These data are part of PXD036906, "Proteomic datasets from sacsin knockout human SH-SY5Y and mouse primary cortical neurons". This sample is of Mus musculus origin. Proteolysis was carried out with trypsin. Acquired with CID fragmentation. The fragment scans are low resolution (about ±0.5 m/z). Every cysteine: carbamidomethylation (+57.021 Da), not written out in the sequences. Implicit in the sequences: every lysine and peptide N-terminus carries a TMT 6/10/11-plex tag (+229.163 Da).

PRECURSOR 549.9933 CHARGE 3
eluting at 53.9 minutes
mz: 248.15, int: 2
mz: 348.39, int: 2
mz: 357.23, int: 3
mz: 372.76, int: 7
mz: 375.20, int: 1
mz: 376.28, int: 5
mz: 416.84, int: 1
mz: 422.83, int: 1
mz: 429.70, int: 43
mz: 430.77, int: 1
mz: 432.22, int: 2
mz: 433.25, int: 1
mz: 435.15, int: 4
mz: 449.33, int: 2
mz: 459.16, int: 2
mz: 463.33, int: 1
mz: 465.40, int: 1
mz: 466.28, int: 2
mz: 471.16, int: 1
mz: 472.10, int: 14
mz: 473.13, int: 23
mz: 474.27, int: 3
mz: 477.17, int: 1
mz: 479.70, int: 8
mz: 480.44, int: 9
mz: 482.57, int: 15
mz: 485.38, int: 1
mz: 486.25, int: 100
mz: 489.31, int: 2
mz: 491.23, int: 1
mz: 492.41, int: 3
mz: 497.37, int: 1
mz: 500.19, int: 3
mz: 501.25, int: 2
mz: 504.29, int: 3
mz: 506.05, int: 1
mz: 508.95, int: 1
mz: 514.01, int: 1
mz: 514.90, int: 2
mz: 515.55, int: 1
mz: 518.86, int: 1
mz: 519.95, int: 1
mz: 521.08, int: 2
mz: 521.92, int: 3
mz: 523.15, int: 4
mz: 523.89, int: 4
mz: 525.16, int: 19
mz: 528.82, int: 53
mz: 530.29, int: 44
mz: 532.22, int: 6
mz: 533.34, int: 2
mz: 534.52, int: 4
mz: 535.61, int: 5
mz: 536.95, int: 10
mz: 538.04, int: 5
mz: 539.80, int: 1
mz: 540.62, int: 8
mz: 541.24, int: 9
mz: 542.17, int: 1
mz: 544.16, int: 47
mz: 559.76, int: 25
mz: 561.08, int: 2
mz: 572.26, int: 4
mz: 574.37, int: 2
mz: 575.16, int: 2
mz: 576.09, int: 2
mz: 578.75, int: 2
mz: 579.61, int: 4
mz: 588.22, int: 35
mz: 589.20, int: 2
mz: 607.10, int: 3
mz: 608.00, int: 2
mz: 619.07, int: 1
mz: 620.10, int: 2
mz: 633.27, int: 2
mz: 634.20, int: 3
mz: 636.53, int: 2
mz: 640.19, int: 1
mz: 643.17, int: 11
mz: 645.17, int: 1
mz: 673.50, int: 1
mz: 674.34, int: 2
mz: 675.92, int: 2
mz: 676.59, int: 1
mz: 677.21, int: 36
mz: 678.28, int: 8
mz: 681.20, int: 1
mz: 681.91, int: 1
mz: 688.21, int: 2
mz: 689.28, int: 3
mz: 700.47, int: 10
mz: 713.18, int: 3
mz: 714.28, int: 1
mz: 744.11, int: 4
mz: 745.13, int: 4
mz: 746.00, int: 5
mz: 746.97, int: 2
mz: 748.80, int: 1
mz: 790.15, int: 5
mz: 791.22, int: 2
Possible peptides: {"TLYHNLFGPK": 0.90}
Mods: only the fixed ones
Calculated monoisotopic mass: 1646.9550 Da
Precursor error: +1.9 ppm
Peak annotations: y1 +K (376.28), y2 +P (473.13), y3 +G (530.29), y4 +F (677.21), b5++ (429.70), b6++ +L (486.25), b7++ +F (559.76), b8++ +G (588.22), precursor-H2O+++ (544.16), y2 13C (474.27), y4 13C (678.28)